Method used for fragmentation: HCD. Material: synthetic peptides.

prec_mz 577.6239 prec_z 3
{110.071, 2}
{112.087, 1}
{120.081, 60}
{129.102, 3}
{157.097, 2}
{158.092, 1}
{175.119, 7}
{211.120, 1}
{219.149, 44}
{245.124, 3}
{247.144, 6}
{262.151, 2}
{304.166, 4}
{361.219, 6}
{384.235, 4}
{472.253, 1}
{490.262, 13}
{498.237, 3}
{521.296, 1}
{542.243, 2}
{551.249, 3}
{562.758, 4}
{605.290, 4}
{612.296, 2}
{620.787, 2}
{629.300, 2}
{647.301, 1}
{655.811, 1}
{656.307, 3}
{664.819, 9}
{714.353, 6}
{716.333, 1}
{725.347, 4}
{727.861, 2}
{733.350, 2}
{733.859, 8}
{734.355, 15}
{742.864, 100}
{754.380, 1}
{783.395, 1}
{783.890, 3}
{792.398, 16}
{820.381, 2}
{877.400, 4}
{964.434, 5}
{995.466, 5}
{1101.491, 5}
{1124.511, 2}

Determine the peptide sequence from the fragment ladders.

The precursor is at m/z 577.6239, its charge is 3+, and its neutral mass is 1729.850 Da.

y ions read from the C-terminal end; the starting point is water plus a proton (19.018):
y1 175.119: +156.101 = R
y2 262.151: +87.032 = S
y3 361.219: +99.068 = V
y4 490.262: +129.043 = E
y5 605.290: +115.028 = D
y6 733.350: +128.060 = Q
y7 820.381: +87.031 = S
y8 877.400: +57.019 = G
y9 964.434: +87.034 = S
y10 1101.491: +137.057 = H
From the last y ion to the whole peptide (MH+): 629.37 = residues left unassigned

b ions in order from the N-terminus, measured from a proton (1.007):
b2 247.144: +246.137 = tentatively F + V, order unknown
b3 304.166: +57.022 = G

Across the two ladders, b 304.166 to the complement of y 1101.491: 326.21 = residues left unassigned

Putting the steps together: [246.137]G[326.21]HSGSQDEVSR. This is not a full sequence.

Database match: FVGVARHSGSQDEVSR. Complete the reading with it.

- FV: calculated 246.137, observed 246.137
- VAR: calculated 326.207, observed 326.21
Peptide mass: 1729.850 Da (calculated).

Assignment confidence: very strong
Matched peaks:
* 110.071 = imm(H)
* 112.087 = imm(R-NH3)
* 120.081 = imm(F)
* 129.102 = int VG-CO
* 157.097 = int VG
* 158.092 = y_1-NH3
* 175.119 = y_1
* 219.149 = a_2
* 245.124 = y_2-NH3
* 247.144 = b_2
* 262.151 = y_2
* 304.166 = b_3
* 361.219 = y_3
* 384.235 = int GVAR
* 472.253 = y_4-H2O
* 490.262 = y_4
* 542.243 = y_10-H2O²⁺
* 551.249 = y_10²⁺
* 605.290 = y_5
* 612.296 = b_12-H2O²⁺
* 620.787 = y_11-NH3²⁺
* 629.300 = y_11²⁺
* 655.811 = y_12-H2O²⁺
* 656.307 = y_12-NH3²⁺
* 664.819 = y_12²⁺
* 714.353 = y_13²⁺
* 733.350 = y_6
* 733.859 = y_14-H2O²⁺
* 734.355 = y_14-NH3²⁺
* 742.864 = y_14²⁺
* 783.395 = y_15-H2O²⁺
* 783.890 = y_15-NH3²⁺
* 792.398 = y_15²⁺
* 820.381 = y_7
* 877.400 = y_8
* 964.434 = y_9
* 1101.491 = y_10